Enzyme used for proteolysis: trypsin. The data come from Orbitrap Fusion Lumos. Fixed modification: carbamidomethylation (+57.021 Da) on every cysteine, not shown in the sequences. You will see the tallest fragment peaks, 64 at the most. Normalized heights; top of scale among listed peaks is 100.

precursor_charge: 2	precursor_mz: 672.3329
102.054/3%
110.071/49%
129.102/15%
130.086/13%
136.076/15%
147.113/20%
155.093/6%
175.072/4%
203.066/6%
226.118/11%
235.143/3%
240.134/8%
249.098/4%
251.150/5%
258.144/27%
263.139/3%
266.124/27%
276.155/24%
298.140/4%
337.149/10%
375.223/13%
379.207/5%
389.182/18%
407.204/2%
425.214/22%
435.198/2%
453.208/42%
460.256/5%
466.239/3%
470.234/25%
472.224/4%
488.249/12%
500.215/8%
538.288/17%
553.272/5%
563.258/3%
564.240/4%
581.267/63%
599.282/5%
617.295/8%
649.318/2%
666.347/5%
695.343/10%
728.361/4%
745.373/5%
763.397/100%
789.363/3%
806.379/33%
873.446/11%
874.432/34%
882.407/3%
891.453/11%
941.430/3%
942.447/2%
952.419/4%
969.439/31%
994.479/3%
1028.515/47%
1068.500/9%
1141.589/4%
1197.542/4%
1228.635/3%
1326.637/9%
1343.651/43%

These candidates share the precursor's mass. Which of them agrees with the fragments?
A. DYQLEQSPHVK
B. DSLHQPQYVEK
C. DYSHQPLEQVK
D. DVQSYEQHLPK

Option B. How many b and y ions match? 4 for A, 18 for B, 4 for C and 4 for D.

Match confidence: 0.99
Fragment annotation:
102.05  immonium E
110.07  immonium H
129.10  y1-H2O
130.09  y1-NH3
136.08  immonium Y
147.11  y1
175.07  a2
203.07  b2
226.12  internal QP
235.14  internal YV-CO
251.15  internal LH
258.14  y2-H2O
263.14  internal YV
266.12  internal HQ
276.16  y2
298.14  b3-H2O
375.22  y3
379.21  internal LHQ
389.18  internal PQY
425.21  a4
435.20  b4-H2O
453.21  b4
466.24  internal SLHQ
488.25  internal PQYV
538.29  y4
553.27  a5
563.26  b5-H2O
564.24  b5-NH3
581.27  b5
599.28  b10^2
617.30  internal PQYVE
649.32  y5-NH3
666.35  y5
763.40  y6
806.38  b7
873.45  y7-H2O
874.43  y7-NH3
891.45  y7
952.42  b8-NH3
969.44  b8
1028.52  y8
1068.50  b9
1141.59  y9
1197.54  b10
1228.64  y10
1343.65  precursor